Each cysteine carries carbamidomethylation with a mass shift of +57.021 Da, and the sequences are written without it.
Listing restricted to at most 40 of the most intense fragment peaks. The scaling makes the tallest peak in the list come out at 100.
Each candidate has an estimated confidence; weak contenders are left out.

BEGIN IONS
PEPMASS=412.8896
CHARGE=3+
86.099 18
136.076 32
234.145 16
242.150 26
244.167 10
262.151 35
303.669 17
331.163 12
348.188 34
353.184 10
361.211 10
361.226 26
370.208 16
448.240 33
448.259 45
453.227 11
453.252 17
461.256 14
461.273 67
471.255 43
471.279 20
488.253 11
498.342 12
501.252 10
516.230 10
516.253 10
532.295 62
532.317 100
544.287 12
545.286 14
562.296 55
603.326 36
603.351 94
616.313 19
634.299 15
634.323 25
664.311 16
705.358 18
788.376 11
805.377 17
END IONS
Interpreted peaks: 234.145 -> y2, 348.188 -> y3, 461.273 -> y4, 532.317 -> y5, 603.351 -> y6, 562.296 -> y10^2+, 242.150 -> b2, 370.208 -> b3, 471.255 -> b4, 634.323 -> b5, 705.358 -> b6, 331.163 -> y3-NH3, 353.184 -> b3-NH3, 453.252 -> b4-H2O, 616.313 -> b5-H2O, 86.099 -> imm. L/I, 136.076 -> imm. Y
Plausible peptides: {"LQQTYAALNSK": "99%"}
Modifications: none
Mass error: -3.3 ppm
Explained intensity: 57%
Bonds covered: 9 of 10
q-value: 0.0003
Protein's organism: Homo sapiens
Order taken from the database: S10-K11

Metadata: Source organism: Homo sapiens. The sample: strain: TIG-120; material: dermal fibroblast cells. Protease for the digest: trypsin. Instrument used: TripleTOF 5600.